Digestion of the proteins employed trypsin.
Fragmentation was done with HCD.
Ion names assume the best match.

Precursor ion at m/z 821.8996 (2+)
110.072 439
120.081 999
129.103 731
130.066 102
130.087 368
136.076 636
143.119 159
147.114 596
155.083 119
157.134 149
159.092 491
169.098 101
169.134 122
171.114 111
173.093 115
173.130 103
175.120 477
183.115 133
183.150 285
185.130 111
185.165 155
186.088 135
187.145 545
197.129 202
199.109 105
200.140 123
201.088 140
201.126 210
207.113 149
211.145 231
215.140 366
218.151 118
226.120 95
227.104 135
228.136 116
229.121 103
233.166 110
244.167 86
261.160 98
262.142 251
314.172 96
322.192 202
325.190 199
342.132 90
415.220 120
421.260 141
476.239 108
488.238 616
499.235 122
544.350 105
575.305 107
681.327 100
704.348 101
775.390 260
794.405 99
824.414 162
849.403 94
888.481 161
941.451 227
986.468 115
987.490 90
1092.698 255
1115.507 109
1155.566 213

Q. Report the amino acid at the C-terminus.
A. Lysine [K].

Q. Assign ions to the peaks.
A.
120.081 Imm-F
129.103 y1-H2O
488.238 y4
147.114 y1
187.145 a2
110.072 Imm-H
130.087 y1-NH3
215.140 b2
262.142 y2
1155.566 b10
197.129 b2-H2O
499.235 internal HFVD
415.220 b4
986.468 y8
1115.507 y9
794.405 b7
314.172 internal LAE
849.403 y7
342.132 internal DPE

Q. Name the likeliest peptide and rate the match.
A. TLAEIEHFVDPEDK, probability 0.99

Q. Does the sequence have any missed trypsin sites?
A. No, none.

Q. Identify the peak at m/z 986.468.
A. That's y8 at m/z 986.468, in other words the last 8 residues (HFVDPEDK), charge 1+.